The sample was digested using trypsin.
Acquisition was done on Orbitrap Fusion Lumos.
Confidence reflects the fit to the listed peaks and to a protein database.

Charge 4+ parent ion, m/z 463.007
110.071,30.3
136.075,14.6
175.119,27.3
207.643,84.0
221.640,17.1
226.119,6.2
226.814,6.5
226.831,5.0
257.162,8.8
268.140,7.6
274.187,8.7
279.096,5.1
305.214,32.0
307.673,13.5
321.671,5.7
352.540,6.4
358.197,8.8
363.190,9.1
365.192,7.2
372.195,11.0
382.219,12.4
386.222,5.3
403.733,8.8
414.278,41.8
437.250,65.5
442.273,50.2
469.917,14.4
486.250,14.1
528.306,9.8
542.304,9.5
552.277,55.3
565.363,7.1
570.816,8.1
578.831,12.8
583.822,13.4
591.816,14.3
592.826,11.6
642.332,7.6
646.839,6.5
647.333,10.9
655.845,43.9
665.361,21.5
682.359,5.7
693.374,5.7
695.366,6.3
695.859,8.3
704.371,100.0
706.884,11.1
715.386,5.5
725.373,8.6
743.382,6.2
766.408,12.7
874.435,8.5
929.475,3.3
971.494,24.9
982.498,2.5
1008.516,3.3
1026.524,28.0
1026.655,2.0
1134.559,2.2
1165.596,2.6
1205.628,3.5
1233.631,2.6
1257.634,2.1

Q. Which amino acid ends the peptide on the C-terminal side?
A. Arginine (R).

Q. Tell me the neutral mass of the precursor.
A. Evaluating 4 × (m/z − 1.00728) gives 1847.999 Da.

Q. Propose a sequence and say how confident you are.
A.
1. (tmtpro)-HPQRPYTLDYVR (0.99)

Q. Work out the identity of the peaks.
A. imm(H) (110.071); imm(Y) (136.075); y1 (175.119); b1++ (221.640); int(PQ) (226.119); y2-NH3 (257.162); y2 (274.187); int(DY) (279.096); tag ion (305.214); int(PQR) (382.219); b4-NH3++ (403.733); a1 (414.278); y3 (437.250); b1 (442.273); y11+++ (469.917); b6++ (542.304); y4 (552.277); b7-H2O++ (583.822); y9++ (591.816); b7++ (592.826); int(PQRPY) (642.332); y10-H2O++ (646.839); y10-NH3++ (647.333); y10++ (655.845); y5 (665.361); y11-H2O++ (695.366); y11-NH3++ (695.859); y11++ (704.371); b9++ (706.884); int(PQRPYT) (743.382); y6 (766.408); y7 (929.475); y8-H2O (1008.516); y8 (1026.524); y9-NH3 (1165.596)

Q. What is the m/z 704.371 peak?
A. You are looking at y11++ at m/z 704.371, which corresponds to the last 11 residues (PQRPYTLDYVR), charge 2+.

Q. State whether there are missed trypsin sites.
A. The peptide contains none.

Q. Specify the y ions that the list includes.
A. y1, y2, y3, y4, y5, y6, y7, y8, y9, y10 and y11.